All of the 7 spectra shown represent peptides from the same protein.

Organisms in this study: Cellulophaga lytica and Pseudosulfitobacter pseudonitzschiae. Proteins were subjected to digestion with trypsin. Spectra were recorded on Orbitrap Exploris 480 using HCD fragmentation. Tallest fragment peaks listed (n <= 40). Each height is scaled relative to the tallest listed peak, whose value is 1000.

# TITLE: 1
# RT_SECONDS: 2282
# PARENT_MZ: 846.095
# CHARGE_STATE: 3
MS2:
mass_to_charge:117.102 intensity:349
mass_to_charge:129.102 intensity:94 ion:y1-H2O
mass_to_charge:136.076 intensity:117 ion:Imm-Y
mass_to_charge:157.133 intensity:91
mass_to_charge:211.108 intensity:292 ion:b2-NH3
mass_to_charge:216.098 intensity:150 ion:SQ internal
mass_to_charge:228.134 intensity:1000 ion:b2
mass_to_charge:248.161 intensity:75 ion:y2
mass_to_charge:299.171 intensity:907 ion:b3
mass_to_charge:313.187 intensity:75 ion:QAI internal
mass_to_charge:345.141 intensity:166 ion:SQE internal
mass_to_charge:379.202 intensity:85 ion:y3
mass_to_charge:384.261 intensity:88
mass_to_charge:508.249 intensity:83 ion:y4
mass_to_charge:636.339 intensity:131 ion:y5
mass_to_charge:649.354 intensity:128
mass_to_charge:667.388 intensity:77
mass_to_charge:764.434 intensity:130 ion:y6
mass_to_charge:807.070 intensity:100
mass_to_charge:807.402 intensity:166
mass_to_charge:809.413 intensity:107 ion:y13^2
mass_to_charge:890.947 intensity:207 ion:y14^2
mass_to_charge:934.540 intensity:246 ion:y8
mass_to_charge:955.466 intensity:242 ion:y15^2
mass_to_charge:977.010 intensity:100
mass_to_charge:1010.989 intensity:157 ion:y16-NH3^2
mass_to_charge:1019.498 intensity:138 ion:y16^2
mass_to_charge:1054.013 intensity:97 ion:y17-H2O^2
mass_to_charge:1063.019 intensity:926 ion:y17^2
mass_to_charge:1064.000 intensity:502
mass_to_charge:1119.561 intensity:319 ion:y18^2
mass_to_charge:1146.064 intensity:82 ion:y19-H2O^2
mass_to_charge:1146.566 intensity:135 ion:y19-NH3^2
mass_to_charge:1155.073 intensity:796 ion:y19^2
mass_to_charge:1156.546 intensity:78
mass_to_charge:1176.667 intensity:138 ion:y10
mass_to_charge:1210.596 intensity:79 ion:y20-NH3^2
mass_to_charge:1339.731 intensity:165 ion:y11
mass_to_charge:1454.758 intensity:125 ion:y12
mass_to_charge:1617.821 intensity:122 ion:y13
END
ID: VQAISQEYYDYLEGLKKEMTK
Est. probability: 99%

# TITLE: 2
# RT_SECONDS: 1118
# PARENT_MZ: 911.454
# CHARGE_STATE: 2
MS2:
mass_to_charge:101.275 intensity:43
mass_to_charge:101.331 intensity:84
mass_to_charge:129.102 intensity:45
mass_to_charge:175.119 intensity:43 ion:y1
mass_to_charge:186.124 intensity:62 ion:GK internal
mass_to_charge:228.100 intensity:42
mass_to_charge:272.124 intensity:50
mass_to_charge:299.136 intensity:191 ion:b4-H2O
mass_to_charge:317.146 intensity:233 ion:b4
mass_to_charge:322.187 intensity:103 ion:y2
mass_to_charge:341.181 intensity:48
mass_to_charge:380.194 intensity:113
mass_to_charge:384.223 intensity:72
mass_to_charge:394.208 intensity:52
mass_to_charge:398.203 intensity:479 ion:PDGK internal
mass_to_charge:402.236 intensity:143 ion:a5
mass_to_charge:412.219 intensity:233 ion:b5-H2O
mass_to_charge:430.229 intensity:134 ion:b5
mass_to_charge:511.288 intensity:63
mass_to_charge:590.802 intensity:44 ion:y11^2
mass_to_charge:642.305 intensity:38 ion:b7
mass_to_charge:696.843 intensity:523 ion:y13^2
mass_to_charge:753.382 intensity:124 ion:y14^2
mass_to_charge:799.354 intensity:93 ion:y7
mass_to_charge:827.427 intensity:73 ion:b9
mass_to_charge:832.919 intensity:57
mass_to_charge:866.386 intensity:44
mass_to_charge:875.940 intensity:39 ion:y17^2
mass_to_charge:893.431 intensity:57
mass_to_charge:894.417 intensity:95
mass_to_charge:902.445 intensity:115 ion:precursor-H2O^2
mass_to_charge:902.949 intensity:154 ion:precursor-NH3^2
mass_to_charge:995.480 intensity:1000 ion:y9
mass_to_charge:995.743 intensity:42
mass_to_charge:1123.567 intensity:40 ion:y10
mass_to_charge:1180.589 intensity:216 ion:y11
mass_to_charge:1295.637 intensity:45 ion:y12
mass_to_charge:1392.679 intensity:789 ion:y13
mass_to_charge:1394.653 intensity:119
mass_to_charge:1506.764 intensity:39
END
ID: ASGTLPDGKPVSSSSEFR
Est. probability: 99%

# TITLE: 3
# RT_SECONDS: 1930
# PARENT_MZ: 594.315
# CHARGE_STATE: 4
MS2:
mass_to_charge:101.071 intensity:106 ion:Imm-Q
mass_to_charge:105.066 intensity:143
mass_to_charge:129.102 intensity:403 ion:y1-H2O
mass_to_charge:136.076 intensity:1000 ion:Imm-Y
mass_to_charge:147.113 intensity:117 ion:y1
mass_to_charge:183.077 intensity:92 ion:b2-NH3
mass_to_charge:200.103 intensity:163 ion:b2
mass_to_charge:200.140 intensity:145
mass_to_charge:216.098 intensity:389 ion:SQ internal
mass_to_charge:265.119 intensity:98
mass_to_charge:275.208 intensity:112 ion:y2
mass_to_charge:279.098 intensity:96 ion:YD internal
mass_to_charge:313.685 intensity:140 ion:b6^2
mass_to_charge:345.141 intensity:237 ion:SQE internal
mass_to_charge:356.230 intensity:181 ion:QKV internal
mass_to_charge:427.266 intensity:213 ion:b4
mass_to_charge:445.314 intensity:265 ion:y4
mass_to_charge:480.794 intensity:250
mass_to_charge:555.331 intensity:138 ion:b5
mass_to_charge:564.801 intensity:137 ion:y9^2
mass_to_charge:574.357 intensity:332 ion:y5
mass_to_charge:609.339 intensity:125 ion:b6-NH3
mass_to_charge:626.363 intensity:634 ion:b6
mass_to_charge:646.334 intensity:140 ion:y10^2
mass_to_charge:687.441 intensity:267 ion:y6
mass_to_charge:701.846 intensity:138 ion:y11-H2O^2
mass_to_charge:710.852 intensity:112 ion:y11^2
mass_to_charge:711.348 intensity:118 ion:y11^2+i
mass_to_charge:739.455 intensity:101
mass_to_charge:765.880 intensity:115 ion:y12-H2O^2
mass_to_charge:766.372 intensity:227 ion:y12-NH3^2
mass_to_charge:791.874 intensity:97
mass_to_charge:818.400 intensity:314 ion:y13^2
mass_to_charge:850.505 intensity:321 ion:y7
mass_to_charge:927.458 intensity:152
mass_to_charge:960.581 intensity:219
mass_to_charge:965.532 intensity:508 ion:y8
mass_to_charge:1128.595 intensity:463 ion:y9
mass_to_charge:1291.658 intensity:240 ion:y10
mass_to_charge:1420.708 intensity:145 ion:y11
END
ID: AQKVQAISQEYYDYLEGLKK
Est. probability: 99%

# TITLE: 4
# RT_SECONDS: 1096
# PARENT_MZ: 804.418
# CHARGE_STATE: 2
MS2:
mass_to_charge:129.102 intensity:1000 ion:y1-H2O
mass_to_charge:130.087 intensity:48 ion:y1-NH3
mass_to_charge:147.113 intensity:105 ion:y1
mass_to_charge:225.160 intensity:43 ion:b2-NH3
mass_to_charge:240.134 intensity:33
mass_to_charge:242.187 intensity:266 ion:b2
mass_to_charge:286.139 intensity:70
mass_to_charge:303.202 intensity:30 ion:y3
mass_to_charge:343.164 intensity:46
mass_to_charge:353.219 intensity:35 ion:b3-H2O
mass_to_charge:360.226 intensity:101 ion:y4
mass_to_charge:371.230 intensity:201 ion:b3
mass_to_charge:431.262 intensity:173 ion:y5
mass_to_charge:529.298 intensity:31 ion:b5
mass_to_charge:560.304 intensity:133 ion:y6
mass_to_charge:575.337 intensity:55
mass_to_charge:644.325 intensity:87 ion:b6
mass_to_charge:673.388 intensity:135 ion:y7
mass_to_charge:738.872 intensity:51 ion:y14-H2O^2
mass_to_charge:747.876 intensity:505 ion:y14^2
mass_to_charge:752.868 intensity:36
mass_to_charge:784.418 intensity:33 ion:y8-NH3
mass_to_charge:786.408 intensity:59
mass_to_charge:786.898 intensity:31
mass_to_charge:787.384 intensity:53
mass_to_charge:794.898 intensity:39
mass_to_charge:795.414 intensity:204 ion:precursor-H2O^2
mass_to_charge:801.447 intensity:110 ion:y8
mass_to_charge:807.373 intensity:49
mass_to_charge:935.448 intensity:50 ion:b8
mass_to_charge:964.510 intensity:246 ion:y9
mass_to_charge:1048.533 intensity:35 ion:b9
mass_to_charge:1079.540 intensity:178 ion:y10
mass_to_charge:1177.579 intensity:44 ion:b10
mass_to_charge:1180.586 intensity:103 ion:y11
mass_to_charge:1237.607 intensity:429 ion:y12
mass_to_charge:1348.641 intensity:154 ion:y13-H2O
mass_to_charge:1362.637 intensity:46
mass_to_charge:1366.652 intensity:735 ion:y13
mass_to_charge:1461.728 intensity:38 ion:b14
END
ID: LKEGTDYQLEAGGVK
Est. probability: 99%

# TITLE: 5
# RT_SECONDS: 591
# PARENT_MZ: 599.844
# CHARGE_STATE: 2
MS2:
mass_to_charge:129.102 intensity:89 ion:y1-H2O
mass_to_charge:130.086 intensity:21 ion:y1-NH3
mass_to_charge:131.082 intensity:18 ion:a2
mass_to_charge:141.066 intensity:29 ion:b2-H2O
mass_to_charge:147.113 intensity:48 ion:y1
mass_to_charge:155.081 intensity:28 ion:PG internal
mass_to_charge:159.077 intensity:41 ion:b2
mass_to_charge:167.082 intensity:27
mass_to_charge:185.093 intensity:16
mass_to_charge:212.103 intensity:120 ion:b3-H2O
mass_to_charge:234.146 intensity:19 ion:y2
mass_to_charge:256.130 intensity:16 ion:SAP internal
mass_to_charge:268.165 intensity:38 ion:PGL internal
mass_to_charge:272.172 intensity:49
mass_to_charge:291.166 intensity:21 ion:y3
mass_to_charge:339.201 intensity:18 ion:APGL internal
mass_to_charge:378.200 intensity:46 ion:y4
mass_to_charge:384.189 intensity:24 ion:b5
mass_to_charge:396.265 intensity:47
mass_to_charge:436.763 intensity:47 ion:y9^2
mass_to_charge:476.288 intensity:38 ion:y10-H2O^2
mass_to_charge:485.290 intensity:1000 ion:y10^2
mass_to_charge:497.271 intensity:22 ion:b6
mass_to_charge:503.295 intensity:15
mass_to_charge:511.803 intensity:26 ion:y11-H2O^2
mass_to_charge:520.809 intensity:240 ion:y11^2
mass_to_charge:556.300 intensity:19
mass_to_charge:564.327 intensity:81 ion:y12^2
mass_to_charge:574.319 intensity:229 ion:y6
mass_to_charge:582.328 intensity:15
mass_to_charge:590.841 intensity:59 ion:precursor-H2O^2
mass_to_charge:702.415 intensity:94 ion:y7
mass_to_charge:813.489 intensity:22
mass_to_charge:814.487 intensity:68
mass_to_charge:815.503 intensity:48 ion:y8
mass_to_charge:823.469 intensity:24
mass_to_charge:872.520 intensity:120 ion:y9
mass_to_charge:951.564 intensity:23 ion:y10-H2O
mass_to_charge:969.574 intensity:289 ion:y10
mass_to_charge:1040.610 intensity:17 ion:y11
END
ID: ASAPGLKPVSGSK
Est. probability: 99%

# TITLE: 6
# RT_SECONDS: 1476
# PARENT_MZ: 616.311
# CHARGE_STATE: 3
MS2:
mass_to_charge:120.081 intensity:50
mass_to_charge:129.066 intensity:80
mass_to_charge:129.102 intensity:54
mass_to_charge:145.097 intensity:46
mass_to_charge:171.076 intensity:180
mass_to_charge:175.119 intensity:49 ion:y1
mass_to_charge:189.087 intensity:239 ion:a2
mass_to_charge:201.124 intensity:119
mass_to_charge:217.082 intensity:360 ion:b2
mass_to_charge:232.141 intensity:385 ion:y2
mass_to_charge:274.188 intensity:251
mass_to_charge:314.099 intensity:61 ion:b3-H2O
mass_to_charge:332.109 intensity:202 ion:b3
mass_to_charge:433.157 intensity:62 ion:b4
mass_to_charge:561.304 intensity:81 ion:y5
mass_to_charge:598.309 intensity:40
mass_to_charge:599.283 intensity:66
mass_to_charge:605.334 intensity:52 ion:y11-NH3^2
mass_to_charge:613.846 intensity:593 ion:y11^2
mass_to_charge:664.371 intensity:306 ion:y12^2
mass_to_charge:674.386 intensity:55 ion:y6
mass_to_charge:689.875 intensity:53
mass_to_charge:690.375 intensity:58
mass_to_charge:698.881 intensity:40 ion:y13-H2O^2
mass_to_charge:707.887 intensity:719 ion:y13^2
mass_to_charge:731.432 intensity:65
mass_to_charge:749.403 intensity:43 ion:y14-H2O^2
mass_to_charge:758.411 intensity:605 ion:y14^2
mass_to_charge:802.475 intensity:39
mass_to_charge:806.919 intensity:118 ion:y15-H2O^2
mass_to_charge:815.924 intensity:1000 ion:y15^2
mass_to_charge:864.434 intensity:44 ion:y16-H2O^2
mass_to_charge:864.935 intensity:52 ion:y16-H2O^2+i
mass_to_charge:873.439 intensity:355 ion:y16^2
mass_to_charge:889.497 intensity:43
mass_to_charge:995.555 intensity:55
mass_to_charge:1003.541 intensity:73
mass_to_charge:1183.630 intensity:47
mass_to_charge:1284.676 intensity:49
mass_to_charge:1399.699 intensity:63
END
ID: TDDTSTPVRAELTLDGR
Est. probability: 99%

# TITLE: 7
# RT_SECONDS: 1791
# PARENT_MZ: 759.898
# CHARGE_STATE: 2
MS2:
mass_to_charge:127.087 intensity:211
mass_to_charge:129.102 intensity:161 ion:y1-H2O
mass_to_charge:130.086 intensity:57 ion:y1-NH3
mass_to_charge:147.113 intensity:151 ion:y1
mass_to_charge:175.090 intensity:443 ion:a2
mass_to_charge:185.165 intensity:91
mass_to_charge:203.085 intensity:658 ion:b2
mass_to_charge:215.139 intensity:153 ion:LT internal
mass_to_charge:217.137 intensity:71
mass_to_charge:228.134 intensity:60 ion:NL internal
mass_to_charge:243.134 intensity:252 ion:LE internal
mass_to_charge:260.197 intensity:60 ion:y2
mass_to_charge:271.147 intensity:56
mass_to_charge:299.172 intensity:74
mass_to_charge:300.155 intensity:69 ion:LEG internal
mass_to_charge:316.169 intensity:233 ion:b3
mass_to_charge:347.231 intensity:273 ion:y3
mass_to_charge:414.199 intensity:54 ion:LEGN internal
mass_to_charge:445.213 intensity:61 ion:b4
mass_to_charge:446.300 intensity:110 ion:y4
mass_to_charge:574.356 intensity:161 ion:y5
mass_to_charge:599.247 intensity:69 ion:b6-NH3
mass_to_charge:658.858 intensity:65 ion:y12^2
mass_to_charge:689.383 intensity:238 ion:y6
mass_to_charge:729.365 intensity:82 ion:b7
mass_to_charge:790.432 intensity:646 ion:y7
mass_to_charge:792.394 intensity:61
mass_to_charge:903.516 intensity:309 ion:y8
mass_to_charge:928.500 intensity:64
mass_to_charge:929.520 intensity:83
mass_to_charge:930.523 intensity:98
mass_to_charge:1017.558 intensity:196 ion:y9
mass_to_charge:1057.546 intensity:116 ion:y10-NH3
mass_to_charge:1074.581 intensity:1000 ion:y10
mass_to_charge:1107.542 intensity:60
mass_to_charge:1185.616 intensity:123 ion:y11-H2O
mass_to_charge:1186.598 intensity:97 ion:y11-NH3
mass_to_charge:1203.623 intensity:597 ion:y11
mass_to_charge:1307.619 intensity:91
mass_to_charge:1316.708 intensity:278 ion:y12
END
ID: AMLEGNLTDQVSLK
Est. probability: 99%

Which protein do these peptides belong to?
Gliding motility-associated protein GldM (Celly_0757, F0RCB2, Cellulophaga lytica).

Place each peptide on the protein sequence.
AQKVQAISQEYYDYLEGLKK (79-98), VQAISQEYYDYLEGLKKEMTK (82-102), AMLEGNLTDQVSLK (216-229), TDDTSTPVRAELTLDGR (257-273), LKEGTDYQLEAGGVK (275-289), ASAPGLKPVSGSK (364-376), ASGTLPDGKPVSSSSEFR (391-408).

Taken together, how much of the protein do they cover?
covered=101; length=519 residues; coverage=19%